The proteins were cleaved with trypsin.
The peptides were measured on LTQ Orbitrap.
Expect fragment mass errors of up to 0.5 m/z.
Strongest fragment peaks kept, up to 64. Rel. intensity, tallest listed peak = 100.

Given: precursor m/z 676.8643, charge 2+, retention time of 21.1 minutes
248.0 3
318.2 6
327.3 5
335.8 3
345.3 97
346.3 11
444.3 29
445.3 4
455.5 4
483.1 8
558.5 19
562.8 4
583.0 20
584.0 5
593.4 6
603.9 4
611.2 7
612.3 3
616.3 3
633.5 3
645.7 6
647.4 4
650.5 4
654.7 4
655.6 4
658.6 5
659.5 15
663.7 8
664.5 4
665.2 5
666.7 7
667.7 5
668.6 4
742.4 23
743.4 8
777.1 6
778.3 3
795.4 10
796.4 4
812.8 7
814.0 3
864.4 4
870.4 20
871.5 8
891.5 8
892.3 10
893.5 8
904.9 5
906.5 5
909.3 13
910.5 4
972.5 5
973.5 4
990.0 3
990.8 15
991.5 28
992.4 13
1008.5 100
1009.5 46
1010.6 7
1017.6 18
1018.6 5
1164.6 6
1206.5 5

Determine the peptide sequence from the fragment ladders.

Charge 2+ and m/z 676.8643 put the neutral mass of the precursor at 1351.714 Da.

y ladder from the C-terminus, baseline water + proton = 19.018:
y2 248.0: +229.0 = tentatively D + N, or K/Q + T, order unknown
y3 345.3: +97.3 = P
y4 444.3: +99.0 = V
y5 558.5: +114.2 = N
y7 742.4: +183.9 = tentatively A + L/I, or P + S, order unknown
y8 870.4: +128.0 = K/Q
y9 1017.6: +147.2 = F
y10 1164.6: +147.0 = F
Last y ion to MH+: 188.1 = tentatively G + M, or S + T, order unknown

b series, N-terminal end first, starting from the mass of a proton (1.007):
b ion 483.1: +482.1 = a stretch that the mass alone does not identify
b ion 611.2: +128.1 = K/Q
b ion 795.4: +184.2 = tentatively A + L/I, or P + S, order unknown
b ion 909.3: +113.9 = N
b ion 1008.5: +99.2 = V
b ion 1206.5: +198.0 = tentatively P + T, or V + V, order unknown
Mass difference, last b ion to MH+ minus H2O: 128.2 = K/Q

Across the two ladders, b 1206.5 to the complement of y 248.0: 100.8 = T

So far the sequence reads (188.1 Da)FF(K/Q)(184.2 Da)NVPT(K/Q), with masses in place of the unread parts.

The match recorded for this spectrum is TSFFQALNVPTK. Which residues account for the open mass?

- TS: calculated 188.080, observed 188.1
- AL: calculated 184.121, observed 184.2
Calculated mass 1351.714 Da; observed 1351.714 Da.

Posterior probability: 99%
Marked peaks: 248.0 -> y2+ | 318.2 -> b3-H2O+ | 345.3 -> y3+ | 444.3 -> y4+ | 445.3 -> y4+ isotope | 483.1 -> b4+ | 558.5 -> y5+ | 583.0 -> y10++ | 611.2 -> b5+ | 612.3 -> b5+ isotope | 665.2 -> b6-NH3+ | 742.4 -> y7+ | 743.4 -> y7+ isotope | 795.4 -> b7+ | 796.4 -> b7+ isotope | 870.4 -> y8+ | 871.5 -> y8+ isotope | 891.5 -> b8-H2O+ | 892.3 -> b8-NH3+ | 909.3 -> b8+ | 910.5 -> b8+ isotope | 991.5 -> b9-NH3+ | 992.4 -> b9-NH3+ isotope | 1008.5 -> b9+ | 1009.5 -> b9+ isotope | 1017.6 -> y9+ | 1018.6 -> y9+ isotope | 1164.6 -> y10+ | 1206.5 -> b11+